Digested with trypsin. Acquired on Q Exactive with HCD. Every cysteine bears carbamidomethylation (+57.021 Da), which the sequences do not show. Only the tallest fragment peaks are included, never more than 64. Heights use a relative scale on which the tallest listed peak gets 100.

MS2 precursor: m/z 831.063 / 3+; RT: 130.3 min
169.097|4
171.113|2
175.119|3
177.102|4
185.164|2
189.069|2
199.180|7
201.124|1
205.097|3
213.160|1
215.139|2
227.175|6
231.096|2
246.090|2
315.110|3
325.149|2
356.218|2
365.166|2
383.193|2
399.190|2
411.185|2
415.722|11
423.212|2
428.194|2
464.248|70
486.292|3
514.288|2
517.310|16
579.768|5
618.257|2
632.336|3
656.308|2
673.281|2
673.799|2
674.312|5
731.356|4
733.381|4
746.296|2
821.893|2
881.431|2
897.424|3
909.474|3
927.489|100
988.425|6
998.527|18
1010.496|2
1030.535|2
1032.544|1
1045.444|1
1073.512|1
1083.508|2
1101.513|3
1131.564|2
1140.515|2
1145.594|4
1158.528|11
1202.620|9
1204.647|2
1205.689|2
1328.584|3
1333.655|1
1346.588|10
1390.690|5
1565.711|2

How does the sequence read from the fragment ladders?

For precursor m/z 831.063 and charge 3+: neutral mass 2490.167 Da.

y ladder as read from the C-terminus, with water plus a proton (19.018) as the base:
y1 175.119: +156.101 = R
y? 517.310: +342.191 = a gap consistent with R + W
y? 632.336: +115.026 = tentatively D
y? 733.381: +101.045 = T
y? 927.489: +194.108 = tentatively P + P
y? 998.527: +71.038 = A
y? 1145.594: +147.067 = F
y? 1202.620: +57.026 = G
y? 1333.655: +131.035 = M
y? 1390.690: +57.035 = G
Intact peptide (MH+) less the final y ion: 1100.48 = a stretch that the mass alone does not identify

b series | from N-terminus | start H+ (1.007):
b2 227.175: +226.168 = tentatively L/I + L/I
b3 356.218: +129.043 = E
b5 514.288: +158.070 = a gap consistent with A + S, or G + T
b6 674.312: +160.024 = C(+57.02)
b? 988.425: +314.113 = a stretch that the mass alone does not identify
b? 1101.513: +113.088 = L/I
b? 1158.528: +57.015 = G
b? 1346.588: +188.060 = a gap consistent with G + M, or S + T

Combined: <226.168>E<158.070>C<314.113>LGMGFA<194.108>T<115.026><342.191>R. These steps give only the mass of each gap. Read L as L or I.

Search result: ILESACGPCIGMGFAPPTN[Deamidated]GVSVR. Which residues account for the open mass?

226.168 = IL (calculated 226.168)
158.070 = SA (calculated 158.069)
314.113 = GPC[Carbamidomethyl] (calculated 314.105)
194.108 = PP (calculated 194.106)
115.026 = N[Deamidated] (calculated 115.027)
342.191 = GVSV (calculated 342.190)
Its calculated mass is 2490.171 Da, and the precursor gives 2490.167.

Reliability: 99%
Interpreted peaks:
ion	m/z
int AP	169.10
int IG	171.11
y1	175.12
int GF-CO	177.10
int GM	189.07
a2	199.18
int GF	205.10
b2	227.18
int GMG	246.09
int CGP	315.11
b3	356.22
int PPTN[Deamidated]	411.19
y8^2+	415.72
int GPCI	428.19
y9^2+	464.25
a5	486.29
b5	514.29
y5	517.31
y6	632.34
b6-H2O	656.31
b6	674.31
y7	733.38
y9-H2O	909.47
y9	927.49
b9	988.43
y10	998.53
a10	1073.51
b10	1101.51
b11-H2O	1140.52
y11	1145.59
b11	1158.53
y12	1202.62
b13-H2O	1328.58
y13	1333.66
b13	1346.59
y14	1390.69